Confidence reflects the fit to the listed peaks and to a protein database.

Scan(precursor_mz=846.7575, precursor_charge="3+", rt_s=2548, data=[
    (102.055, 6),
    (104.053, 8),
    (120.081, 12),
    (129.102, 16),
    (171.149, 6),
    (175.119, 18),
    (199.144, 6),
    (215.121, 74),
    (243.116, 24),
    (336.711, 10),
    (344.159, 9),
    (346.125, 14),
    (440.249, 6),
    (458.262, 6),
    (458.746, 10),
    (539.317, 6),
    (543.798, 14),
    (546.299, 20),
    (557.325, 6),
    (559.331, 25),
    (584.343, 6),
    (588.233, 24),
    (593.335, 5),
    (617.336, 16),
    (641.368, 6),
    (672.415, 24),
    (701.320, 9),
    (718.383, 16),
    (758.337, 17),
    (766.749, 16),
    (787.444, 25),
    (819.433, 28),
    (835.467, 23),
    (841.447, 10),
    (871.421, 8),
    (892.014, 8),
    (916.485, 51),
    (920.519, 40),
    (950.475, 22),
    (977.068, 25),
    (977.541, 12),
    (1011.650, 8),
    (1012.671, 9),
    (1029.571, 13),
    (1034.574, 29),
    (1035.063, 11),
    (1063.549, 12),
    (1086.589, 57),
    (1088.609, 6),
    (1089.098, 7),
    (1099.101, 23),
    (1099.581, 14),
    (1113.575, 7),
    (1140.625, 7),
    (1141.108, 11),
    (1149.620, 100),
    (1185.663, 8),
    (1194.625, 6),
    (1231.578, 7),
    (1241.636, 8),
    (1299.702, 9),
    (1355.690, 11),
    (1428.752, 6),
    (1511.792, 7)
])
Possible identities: {"VVSATVVSDEDELMLMTTAGQSVR": 0.90}
Modifications: none
Error: +6.0 ppm
Backbone bonds with an ion: 11 of 23
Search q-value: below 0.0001
Species: Akkermansia muciniphila
Observed mass: 2537.251 Da
Stretches of unproven order: S3-T5, V7-E12, L13-M14, G20-V23
Labelled peaks: [(102.06, "imm. E"), (104.05, "imm. M"), (171.15, "a2"), (175.12, "y1"), (199.14, "b2"), (440.25, "b5-H2O"), (458.26, "b5"), (539.32, "b6-H2O"), (546.30, "y5"), (557.33, "b6"), (617.34, "y6"), (718.38, "y7"), (819.43, "y8"), (950.48, "y9"), (1063.55, "y10"), (1231.58, "b12")]

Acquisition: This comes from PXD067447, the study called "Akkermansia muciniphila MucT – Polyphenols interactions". Derived from Akkermansia muciniphila ATCC BAA-835. Conditions of this sample: strain: MucT (ATCC BAA-835); material: cells; medium: basal medium; treatment: vehicle control; time: 12 h. The protein sample was treated with trypsin for digestion. MS/MS on Orbitrap Exploris 480, fragmentation by HCD.